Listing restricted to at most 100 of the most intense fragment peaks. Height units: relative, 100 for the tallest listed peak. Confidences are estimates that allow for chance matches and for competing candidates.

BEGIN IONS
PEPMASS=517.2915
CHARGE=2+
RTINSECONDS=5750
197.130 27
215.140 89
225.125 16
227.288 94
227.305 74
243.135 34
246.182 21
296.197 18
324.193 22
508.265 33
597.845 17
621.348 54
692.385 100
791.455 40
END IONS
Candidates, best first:
1) ELVALC(+45.99)LVK (99%)
Modifications: methylthio (MMTS) blocking on C6
Formula: C46H84N10O12S2
Precursor mass error: -2.6 ppm
Bonds covered: 5 of 8
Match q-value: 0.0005
Neutral mass: 1032.568 Da
Residues whose order the peaks leave open: E1-L2, C6-L7, V8-K9
Ion assignments: {"a2": 215.140, "b2-H2O": 225.125, "b2": 243.135, "y2": 246.182, "b3-H2O": 324.193, "y4": 508.265, "y5": 621.348, "y6": 692.385, "y7": 791.455}

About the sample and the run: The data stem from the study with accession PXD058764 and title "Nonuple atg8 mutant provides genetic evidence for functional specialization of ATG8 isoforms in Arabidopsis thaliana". The origin of the sample is Arabidopsis thaliana. Sample details: strain: Col-0; material: seedlings, 7-day-old; extract: streptavidin pull-down of biotinylated proteins, on-bead trypsin digest. Protein digestion was performed with trypsin. Mass spectrometer: Orbitrap Exploris 480. Fragmentation method: HCD.